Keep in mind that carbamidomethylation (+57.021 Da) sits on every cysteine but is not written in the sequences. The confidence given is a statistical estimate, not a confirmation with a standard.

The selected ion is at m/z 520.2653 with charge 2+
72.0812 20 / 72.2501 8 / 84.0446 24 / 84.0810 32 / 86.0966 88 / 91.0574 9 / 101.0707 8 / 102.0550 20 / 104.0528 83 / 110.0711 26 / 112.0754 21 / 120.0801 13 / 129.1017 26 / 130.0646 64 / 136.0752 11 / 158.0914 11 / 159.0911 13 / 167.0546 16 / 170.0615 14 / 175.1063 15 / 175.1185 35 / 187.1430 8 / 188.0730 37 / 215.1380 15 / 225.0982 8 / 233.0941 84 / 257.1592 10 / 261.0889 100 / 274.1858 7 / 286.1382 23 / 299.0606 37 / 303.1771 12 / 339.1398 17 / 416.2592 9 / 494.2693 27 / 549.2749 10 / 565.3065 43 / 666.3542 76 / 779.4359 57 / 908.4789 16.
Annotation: {"175.1185": "y1", "274.1858": "y2", "494.2693": "y4", "565.3065": "y5", "666.3542": "y6", "779.4359": "y7", "908.4789": "y8", "261.0889": "b2", "158.0914": "y1-NH3", "257.1592": "y2-NH3", "233.0941": "a2", "187.1430": "IT-CO internal", "215.1380": "IT internal", "72.0812": "imm(V)", "84.0446": "imm(E-H2O)", "86.0966": "imm(L/I)", "102.0550": "imm(E)", "104.0528": "imm(M)", "136.0752": "imm(Y)"}
Interpretation: MEITAGYVR
Posterior probability: 99%
Modified residues: none
Chemical formula: C45H74N12O14S
Precursor mass error: -0.7 ppm
Bond coverage: 7 of 8
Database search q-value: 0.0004
Protein match: ATP-dependent protease ATPase subunit HslU (hslU, A0A0K2G716)
Protein's organism: Nitrospira moscoviensis
Measured neutral mass: 1038.516 Da
Order not shown by the fragments: G6-Y7

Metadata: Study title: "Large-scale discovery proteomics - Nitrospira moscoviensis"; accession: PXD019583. Biological source: Nitrospira moscoviensis. Recorded for this sample: run type: fraction series; strain: M-1; genome: NZ_CP011801.1; material: cells; medium: NOB mineral salts medium with nitrite; setting: membrane bioreactor, steady state; extract: soluble protein fraction, high pH reversed-phase fractionated; fraction: high pH fraction 3. Digestion protease: trypsin. Recorded on Q Exactive.